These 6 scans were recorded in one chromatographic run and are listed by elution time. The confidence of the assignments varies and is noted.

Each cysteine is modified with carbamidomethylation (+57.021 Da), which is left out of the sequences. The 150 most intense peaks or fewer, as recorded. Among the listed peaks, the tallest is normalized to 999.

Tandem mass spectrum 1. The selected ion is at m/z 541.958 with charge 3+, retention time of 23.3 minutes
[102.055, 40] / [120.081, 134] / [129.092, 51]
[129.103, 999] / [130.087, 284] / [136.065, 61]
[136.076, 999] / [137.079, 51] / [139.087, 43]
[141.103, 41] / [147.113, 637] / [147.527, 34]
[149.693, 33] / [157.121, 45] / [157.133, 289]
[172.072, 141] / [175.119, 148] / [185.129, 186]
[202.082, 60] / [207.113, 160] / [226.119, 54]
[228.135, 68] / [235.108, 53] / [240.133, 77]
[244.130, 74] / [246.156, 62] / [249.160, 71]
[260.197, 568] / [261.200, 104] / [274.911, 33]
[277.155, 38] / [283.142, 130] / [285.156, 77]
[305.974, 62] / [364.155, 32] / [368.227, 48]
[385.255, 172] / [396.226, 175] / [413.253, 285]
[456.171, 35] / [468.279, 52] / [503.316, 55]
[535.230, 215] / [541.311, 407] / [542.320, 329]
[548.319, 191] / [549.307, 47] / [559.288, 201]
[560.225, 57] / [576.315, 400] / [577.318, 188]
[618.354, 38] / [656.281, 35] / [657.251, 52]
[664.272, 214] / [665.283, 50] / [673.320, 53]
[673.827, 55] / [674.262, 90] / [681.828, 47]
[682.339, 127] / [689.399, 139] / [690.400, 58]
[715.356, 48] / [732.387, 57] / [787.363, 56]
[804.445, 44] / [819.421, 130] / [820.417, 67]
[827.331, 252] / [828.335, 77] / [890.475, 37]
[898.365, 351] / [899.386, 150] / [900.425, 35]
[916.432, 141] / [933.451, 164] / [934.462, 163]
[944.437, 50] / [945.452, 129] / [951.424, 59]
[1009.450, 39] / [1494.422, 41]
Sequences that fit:
1. KGNIYINSNDKDIK selected as M+2 (firm)
Theoretical neutral mass: 1620.8471 Da
From protein: Rhamnogalacturonase A/B/Epimerase-like pectate lyase domain-containing protein (CD630_30230, Q184L0)
Residues: 404-417
Annotated peaks:
imm. Y	136.076
y1-H2O	129.103
y1	147.113
y2	260.197
b5	576.315
b4	413.253
y1-NH3	130.087
b5-NH3	559.288
a5	548.319
b5 13C	577.318
b4-NH3	396.226
a4	385.255
y8	933.451
y8 13C	934.462
y8-NH3	916.432
GN internal	172.072
b6	689.399
y7	819.421
b3-NH3	283.142
y2 13C	261.200
GNI internal	285.156
DK internal	244.130
IY-CO internal	249.160
NI internal	228.135
NS internal	202.082
b6 13C	690.400
y6	732.387
y4	503.316
b12-NH3^2 13C	673.827
b12-NH3^2	673.320
imm. Y 13C	137.079
y6-NH3	715.356
b12^2	681.828
y5	618.354
IY internal	277.155
b8	890.475

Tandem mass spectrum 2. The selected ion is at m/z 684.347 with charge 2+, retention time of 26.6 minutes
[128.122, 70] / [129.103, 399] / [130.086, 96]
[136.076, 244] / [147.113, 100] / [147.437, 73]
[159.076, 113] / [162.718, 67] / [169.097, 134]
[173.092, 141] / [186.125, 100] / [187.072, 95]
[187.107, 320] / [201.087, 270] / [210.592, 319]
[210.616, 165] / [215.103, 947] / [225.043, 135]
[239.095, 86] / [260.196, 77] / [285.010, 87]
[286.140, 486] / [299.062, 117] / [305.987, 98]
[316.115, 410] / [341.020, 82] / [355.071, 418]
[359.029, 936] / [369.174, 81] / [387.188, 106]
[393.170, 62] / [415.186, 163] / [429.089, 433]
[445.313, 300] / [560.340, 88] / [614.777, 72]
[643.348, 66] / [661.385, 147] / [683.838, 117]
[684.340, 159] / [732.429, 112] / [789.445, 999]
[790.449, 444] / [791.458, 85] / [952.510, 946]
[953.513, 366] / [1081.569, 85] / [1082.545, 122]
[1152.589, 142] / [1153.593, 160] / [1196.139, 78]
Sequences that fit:
1. VDAEYGATDGKLK selected as M+1 (firm)
Theoretical neutral mass: 1365.6776 Da
Annotated peaks:
y8	789.445
b2	215.103
y9	952.510
b3	286.140
y8 13C	790.449
DAE internal	316.115
y1-H2O	129.103
y9 13C	953.513
a2	187.107
y4	445.313
AE internal	201.087
imm. Y	136.076
b4	415.186
y11 13C	1153.593
y6	661.385
y11	1152.589
AT internal	173.092
DA-CO internal	159.076
y7	732.429
a4	387.188
y1	147.113
GK internal	186.125
y1-NH3	130.086
DA internal	187.072
y5	560.340
y8 13C2	791.458
y2	260.196

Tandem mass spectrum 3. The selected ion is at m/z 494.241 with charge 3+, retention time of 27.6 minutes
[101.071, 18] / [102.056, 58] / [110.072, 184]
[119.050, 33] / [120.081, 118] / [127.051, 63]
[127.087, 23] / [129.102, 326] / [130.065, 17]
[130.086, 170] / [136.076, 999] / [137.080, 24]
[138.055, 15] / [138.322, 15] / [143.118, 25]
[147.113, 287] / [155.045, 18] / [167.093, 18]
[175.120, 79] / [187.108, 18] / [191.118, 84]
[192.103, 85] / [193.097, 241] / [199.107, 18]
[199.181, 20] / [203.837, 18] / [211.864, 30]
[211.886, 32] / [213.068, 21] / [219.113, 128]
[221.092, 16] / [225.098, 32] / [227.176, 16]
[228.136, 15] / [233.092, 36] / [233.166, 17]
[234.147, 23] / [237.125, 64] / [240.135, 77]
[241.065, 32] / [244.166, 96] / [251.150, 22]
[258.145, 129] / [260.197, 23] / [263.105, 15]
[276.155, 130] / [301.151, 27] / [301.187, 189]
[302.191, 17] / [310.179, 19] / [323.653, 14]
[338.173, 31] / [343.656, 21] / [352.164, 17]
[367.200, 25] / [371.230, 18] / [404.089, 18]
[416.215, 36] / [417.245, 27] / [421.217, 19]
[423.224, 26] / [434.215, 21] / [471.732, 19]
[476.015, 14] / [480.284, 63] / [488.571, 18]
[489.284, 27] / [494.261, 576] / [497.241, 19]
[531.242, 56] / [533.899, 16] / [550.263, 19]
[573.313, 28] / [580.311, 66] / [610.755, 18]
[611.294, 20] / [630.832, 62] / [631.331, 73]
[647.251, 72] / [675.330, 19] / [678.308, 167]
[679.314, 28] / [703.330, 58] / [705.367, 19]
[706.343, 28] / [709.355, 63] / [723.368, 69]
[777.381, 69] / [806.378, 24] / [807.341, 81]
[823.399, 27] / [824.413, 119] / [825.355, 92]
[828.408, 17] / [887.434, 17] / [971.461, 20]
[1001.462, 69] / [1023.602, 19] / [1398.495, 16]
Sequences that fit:
1. GNSHLGHVFDDGPK selected as M+1 (good)
Theoretical neutral mass: 1478.6902 Da
From protein: Multifunctional fusion protein (msrAB, Q185V3)
Residues: 271-284
Annotated peaks:
y1-H2O	129.102
y1	147.113
y3	301.187
imm. H	110.072
y1-NH3	130.086
y6	678.308
imm. F	120.081
y2	244.166
y7	777.381
b7	703.330
y5	531.242
y4	416.215
y6 13C	679.314
b7-NH3^2	343.656
y9	971.461
a7	675.330
b2-NH3	155.045
y3 13C	302.191
b7^2	352.164

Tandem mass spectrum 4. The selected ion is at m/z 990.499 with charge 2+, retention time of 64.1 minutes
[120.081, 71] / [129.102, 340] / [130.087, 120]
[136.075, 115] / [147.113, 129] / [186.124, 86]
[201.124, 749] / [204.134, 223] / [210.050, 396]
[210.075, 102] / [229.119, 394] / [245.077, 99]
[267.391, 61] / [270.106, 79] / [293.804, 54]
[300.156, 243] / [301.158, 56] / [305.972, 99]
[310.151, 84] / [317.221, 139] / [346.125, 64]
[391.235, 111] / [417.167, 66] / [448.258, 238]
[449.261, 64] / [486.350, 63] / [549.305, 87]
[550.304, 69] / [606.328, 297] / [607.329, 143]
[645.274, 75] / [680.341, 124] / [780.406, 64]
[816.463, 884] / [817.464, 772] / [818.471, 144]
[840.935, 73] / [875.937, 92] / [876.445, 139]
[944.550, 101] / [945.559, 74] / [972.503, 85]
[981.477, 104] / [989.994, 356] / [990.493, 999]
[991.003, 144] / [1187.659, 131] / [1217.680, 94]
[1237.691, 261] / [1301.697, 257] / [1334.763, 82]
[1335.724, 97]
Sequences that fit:
1. DIATDEFN(deam)QKPIGTGPFK selected as M+1 (tentative)
2. DIATDEFNQ(deam)KPIGTGPFK selected as M+1 (speculative)
3. DIATDEFNQKPIGTGPFK selected as M+2 (speculative)
From protein: ABC-type transport system, oligopeptide-family extracellular solute-binding protein (oppA, Q18A51)
Residues: 178-195
Annotated peaks (top candidate):
parent^2 13C	990.493
y8	816.463
y8 13C	817.464
a2	201.124
b2	229.119
parent^2	989.994
y1-H2O	129.102
y6	606.328
b3	300.156
y4	448.258
y8 13C2	818.471
parent^2 13C2	991.003
y6 13C	607.329
y16^2 13C	876.445
y1	147.113
y1-NH3	130.087
y3	391.235
parent-NH3^2	981.477
y9	944.550
DE internal	245.077
y16^2	875.937
y5	549.305
b6	645.274
y9 13C	945.559
imm. F	120.081
y5 13C	550.304
y4 13C	449.261
TDE internal	346.125
b3 13C	301.158

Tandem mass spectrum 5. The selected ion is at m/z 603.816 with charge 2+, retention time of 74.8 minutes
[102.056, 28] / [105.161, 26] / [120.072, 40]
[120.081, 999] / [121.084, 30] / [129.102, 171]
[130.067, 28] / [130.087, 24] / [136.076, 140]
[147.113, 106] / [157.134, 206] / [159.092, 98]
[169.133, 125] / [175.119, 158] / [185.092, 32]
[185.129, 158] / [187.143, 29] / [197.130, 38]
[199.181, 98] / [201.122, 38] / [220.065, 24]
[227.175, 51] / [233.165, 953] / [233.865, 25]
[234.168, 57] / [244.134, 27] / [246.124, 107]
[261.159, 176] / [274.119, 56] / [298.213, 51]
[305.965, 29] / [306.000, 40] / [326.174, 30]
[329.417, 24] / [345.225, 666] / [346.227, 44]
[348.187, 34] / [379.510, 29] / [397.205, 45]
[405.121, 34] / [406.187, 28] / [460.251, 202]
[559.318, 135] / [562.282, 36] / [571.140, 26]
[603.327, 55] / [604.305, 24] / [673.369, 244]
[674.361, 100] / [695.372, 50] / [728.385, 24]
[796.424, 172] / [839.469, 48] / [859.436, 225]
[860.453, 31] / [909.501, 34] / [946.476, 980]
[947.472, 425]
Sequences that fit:
1. FISWNVN(deam)GIR (firm)
Theoretical neutral mass: 1205.6193 Da
From protein: Exodeoxyribonuclease (exoA, Q18BK4)
Residues: 3-12
Annotated peaks:
imm. F	120.081
y8	946.476
a2	233.165
y3	345.225
y8 13C	947.472
y6	673.369
y7	859.436
y4	460.251
b2	261.159
y1	175.119
y5	559.318
SW-CO internal	246.124
imm. W	159.092
a2 13C	234.168
SW internal	274.119
y3 13C	346.227
IS internal	201.122
b3	348.187
imm. F 13C	121.084

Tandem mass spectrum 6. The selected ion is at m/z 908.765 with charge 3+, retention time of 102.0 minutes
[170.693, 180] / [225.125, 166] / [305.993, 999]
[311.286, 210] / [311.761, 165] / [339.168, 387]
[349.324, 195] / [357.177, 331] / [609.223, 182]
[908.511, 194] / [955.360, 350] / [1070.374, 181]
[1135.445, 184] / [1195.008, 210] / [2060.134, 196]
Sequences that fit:
1. ELNIPTIVSLN(deam)TIMIDGTGMCGGCR selected as M+1 (tentative)
Annotated peaks:
b3-H2O	339.168
y9	955.360
b3	357.177
y5	609.223
y10	1070.374
b2-H2O	225.125

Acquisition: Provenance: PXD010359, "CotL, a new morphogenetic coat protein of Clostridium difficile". Organism: Clostridioides difficile 630. Spore protein pellets in 8 M urea/100 mM NH4HCO3, sonicated, reduced (TCEP), alkylated (iodoacetamide), digested with Lys-C then trypsin, C18 desalted; nLC-1000 coupled to Q Exactive HF, DDA. Recorded for this sample: strain: 630; material: spores; extract: total spore proteins, urea 8 M. Protein cleavage by trypsin. The fragmentation method was HCD, and the measurements were made on Q Exactive HF.